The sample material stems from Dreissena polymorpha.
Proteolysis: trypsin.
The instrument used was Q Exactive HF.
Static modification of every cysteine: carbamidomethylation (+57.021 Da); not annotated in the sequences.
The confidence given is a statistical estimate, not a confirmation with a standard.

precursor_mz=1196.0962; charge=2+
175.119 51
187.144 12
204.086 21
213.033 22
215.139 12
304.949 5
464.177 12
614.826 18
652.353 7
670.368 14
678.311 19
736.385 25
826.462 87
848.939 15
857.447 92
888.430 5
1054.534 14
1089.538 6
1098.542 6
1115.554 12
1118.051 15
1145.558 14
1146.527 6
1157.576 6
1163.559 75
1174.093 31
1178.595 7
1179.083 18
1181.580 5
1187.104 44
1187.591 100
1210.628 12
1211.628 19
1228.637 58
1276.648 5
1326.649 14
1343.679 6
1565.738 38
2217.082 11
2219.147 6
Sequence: TLFNSDIEKDISSDTSGHLRR
How sure: probable, 90%
Mods: none
Molecular formula: C100H163N31O37
Monoisotopic mass: 2390.1826 Da
Precursor error: -2.0 ppm
Bond coverage: 8 of 20
Source protein: Annexin (DPMN_098065, A0A9D4R6A9)
Residues: 140-160
Species: Dreissena polymorpha
Neutral mass: 2390.178 Da
Identified fragments: y1 at 175.119, a2 at 187.144, b2 at 215.139, internal FNSD at 464.177, y11 2+ at 614.826, b6 at 678.311, y13 2+ at 736.385, y7 at 826.462, y15-NH3 2+ at 848.939, y15 2+ at 857.447, y10-NH3 at 1098.542, y10 at 1115.554, b10-NH3 at 1146.527, b10 at 1163.559, prec-H2O 2+ at 1187.104, prec-NH3 2+ at 1187.591, y11-H2O at 1210.628, y11-NH3 at 1211.628, y11 at 1228.637, b11 at 1276.648, y12-NH3 at 1326.649, y12 at 1343.679, b14 at 1565.738, b20 at 2217.082